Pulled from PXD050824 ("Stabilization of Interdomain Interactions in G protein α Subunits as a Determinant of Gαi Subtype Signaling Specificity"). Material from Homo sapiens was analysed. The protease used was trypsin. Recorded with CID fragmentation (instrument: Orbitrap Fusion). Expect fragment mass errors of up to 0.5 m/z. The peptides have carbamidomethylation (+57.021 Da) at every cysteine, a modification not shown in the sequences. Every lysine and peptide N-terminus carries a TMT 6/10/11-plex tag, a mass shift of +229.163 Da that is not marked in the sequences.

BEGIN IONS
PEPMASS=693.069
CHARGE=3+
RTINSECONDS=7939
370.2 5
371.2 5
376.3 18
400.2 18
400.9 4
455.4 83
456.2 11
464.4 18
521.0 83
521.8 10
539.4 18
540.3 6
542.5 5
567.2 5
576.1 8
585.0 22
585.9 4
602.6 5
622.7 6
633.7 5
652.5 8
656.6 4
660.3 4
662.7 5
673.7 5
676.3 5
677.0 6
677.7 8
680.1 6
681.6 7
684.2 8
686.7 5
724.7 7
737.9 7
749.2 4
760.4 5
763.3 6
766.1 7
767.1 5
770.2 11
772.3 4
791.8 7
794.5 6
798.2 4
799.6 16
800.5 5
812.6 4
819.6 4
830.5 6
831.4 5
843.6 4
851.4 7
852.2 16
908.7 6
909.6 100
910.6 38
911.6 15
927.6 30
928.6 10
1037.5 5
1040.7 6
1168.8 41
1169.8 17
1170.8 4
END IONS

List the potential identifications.
AQLSGLQLQPCLYK (very strong)

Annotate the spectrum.
| m/z | ion |
|---|---|
| 376.3 | y1 |
| 455.4 | b7-H2O(2+) or y5(2+) |
| 464.4 | b7(2+) |
| 521.0 | b8(2+) |
| 539.4 | y2 |
| 540.3 | y2 13C |
| 542.5 | b3 |
| 576.1 | y7(2+) or b9-H2O(2+) |
| 585.0 | b9(2+) |
| 652.5 | y3 |
| 770.2 | b12(2+) |
| 794.5 | y4-H2O |
| 799.6 | b6 |
| 800.5 | b6 13C |
| 812.6 | y4 |
| 909.6 | y5 |
| 910.6 | y5 13C |
| 927.6 | b7 |
| 928.6 | b7 13C |
| 1037.5 | y6 |
| 1040.7 | b8 |
| 1168.8 | b9 |
| 1169.8 | b9 13C |

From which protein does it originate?
Ribosomal RNA-processing protein 8 (RRP8, O43159), residues 441 to 454.

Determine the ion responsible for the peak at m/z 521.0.
Ion b8(2+) is the peak at m/z 521.0: the first 8 residues (AQLSGLQL), charge 2+.

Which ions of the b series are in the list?
b3, b6, b7, b8, b9 and b12.

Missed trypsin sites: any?
No missed sites.